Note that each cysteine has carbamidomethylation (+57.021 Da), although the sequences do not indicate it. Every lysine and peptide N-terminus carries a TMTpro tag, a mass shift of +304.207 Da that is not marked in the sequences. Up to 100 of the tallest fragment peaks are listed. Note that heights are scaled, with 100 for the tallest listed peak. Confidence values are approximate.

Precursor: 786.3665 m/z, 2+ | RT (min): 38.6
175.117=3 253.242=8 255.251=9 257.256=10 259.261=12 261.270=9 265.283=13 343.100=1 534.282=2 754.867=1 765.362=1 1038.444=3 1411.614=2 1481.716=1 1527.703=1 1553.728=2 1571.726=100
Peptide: NDGTESVCTER
Chance of being right: 60%
Other candidates: n/a
Neutral mass: 1570.718 Da
Fragment matches: 175.117 = y1; 534.282 = b2; 1038.444 = y9; 1571.726 = prec

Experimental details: Sample: Cricetulus griseus. Sample conditions: run type: fraction series; strain: CHO-K1 GS; material: cells; extract: tryptic peptides, high pH reversed-phase fraction; fraction: fraction 1. enzyme=trypsin. Acquired on timsTOF Pro.